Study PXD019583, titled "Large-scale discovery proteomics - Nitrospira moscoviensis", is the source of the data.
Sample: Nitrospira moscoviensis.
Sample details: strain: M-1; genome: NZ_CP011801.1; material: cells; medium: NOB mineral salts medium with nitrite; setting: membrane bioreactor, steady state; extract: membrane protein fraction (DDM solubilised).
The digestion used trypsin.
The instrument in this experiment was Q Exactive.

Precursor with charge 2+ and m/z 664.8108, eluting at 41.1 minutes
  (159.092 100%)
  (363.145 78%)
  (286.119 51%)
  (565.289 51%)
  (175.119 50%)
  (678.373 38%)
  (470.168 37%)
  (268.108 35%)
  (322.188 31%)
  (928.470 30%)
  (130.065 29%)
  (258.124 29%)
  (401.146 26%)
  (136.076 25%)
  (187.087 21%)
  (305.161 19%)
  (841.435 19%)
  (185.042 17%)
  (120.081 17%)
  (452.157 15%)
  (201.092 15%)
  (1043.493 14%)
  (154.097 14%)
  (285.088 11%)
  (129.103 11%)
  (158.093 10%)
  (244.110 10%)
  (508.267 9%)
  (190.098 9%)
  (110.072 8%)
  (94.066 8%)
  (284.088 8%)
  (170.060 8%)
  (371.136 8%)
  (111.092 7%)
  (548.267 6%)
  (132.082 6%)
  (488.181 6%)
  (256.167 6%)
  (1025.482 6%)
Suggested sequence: [+27.9949]-AWDSYLGWFR
Match confidence: strong, 90%
Mods: formylation on the N-terminus | Elemental formula: C65H81N15O16 | Error: +6.4 ppm | Backbone bonds with an ion: 8 of 9 | Species: Nitrospira moscoviensis | Precursor neutral mass: 1327.607 Da
Annotated peaks: 120.081: imm. F | 136.076: imm. Y | 158.093: y1-NH3+ | 159.092: imm. W | 175.119: y1+ | 244.110: GW internal | 258.124: a2+ | 268.108: b2-H2O+ | 286.119: b2+ | 305.161: y2-NH3+ | 322.188: y2+ | 401.146: b3+ | 470.168: b4-H2O+ | 488.181: b4+ | 508.267: y3+ | 548.267: y4-NH3+ | 565.289: y4+ | 678.373: y5+ | 841.435: y6+ | 928.470: y7+ | 1025.482: y8-H2O+ | 1043.493: y8+